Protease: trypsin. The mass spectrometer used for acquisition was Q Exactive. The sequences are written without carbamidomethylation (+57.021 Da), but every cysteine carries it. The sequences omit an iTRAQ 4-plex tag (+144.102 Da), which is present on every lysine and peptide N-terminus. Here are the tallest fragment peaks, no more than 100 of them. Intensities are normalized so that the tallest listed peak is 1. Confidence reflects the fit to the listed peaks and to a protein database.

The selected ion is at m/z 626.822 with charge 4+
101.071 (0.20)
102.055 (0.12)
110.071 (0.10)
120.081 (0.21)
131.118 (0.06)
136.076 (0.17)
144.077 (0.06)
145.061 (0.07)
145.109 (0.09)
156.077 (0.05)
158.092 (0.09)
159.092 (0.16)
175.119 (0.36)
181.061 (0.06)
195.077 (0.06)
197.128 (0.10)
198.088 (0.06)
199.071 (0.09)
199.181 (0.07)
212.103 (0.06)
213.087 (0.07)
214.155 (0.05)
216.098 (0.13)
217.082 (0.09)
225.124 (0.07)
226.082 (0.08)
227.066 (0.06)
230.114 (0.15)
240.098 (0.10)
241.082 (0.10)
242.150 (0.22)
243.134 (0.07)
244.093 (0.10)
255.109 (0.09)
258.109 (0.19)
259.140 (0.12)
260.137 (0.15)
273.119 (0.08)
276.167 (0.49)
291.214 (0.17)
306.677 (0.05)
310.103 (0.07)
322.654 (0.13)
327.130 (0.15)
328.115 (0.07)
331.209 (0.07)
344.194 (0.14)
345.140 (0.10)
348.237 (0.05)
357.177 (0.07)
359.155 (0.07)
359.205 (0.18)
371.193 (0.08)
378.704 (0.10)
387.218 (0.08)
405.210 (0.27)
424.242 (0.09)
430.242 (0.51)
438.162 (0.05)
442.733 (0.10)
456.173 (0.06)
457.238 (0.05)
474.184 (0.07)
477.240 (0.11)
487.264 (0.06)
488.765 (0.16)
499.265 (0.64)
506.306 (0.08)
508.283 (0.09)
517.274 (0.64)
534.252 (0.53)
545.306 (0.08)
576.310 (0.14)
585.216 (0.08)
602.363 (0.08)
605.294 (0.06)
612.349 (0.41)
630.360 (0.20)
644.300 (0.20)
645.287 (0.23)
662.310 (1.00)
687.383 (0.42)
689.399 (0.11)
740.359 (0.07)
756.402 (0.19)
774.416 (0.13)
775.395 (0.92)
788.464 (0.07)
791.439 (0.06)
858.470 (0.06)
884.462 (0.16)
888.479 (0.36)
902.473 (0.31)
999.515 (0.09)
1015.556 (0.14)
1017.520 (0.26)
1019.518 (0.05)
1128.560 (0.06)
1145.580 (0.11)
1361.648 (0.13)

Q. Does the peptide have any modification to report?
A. No modifications to list.

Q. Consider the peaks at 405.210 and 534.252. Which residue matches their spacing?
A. Subtraction gives 129.042, which matches the residue mass of glutamate (E) (129.043).

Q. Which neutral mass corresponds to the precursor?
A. That works out to 2503.259 Da: (m/z − 1.00728) × 4.

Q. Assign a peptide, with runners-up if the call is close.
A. DVASLGSQLQDTQELLQEETR 99%

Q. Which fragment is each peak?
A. 101.071 is imm. Q, 102.055 is imm. E, 145.061 is GS internal, 145.109 is cleaved tag, 158.092 is y1-17, 175.119 is y1, 198.088 is SQ-18 internal, 199.071 is DT-18 internal, 212.103 is TQ-18 internal, 214.155 is QL-28 internal, 216.098 is SQ internal, 217.082 is DT internal, 225.124 is EL-18 internal, 230.114 is TQ internal, 240.098 is QE-18 internal, 242.150 is QL internal, 243.134 is EL internal, 244.093 is QD internal, 255.109 is GSQ-18 internal, 258.109 is QE internal, 259.140 is y2-17, 260.137 is b1, 273.119 is GSQ internal, 276.167 is y2, 322.654 is y5-18^2, 327.130 is QDT-18 internal, 331.209 is a2, 345.140 is QDT internal, 357.177 is LQD internal, 359.155 is TQE internal, 359.205 is b2, 371.193 is QEL internal, 405.210 is y3, 430.242 is b3, 457.238 is SQLQ internal, 474.184 is DTQE internal, 499.265 is b4-18, 517.274 is b4, 534.252 is y4, 602.363 is a5, 612.349 is b5-18, 630.360 is b5, 644.300 is y5-18, 645.287 is y5-17, 662.310 is y5, 687.383 is b6, 756.402 is b7-18, 774.416 is b7, 775.395 is y6, 884.462 is b8-18, 888.479 is y7, 902.473 is b8, 999.515 is y8-18, 1015.556 is b9, 1017.520 is y8, 1128.560 is y9-17, 1145.580 is y9, 1361.648 is y11

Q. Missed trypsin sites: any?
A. No missed cleavages.

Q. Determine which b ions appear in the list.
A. b1, b2, b3, b4, b5, b6, b7, b8 and b9.

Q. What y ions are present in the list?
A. y1, y2, y3, y4, y5, y6, y7, y8, y9 and y11.